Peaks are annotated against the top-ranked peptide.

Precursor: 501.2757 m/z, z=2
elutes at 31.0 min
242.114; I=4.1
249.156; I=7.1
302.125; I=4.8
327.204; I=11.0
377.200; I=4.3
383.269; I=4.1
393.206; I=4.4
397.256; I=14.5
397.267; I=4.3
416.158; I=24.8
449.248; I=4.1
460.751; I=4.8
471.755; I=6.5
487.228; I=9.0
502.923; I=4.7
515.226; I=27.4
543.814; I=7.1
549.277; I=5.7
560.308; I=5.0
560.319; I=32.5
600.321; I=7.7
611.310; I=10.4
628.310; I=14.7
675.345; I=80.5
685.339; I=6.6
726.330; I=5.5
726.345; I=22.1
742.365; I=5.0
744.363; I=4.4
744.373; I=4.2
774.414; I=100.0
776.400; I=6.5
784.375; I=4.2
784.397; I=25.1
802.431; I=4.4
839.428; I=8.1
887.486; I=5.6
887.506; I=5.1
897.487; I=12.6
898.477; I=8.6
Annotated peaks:
397.256	y(3)
560.319	y(4)
675.345	y(5)
774.414	y(6)
887.506	y(7)
327.204	b(3)
416.158	internal DYH
515.226	internal VDYH
Match: NLVDYHLK (confidence 0.99)
Modified residues: none
Chemical formula: C46H72N12O13
Explained intensity: 56%
Order taken from the database: H6-K8

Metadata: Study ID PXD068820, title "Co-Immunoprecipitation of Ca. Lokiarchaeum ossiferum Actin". Organism of origin: Candidatus Lokiarchaeum ossiferum. Recorded for this sample: material: formaldehyde-crosslinked cell lysate; treatment: anti-Lokiactin antibody pull-down; extract: immunoprecipitation, on-bead digest. Digest: trypsin. Recorded on timsTOF HT.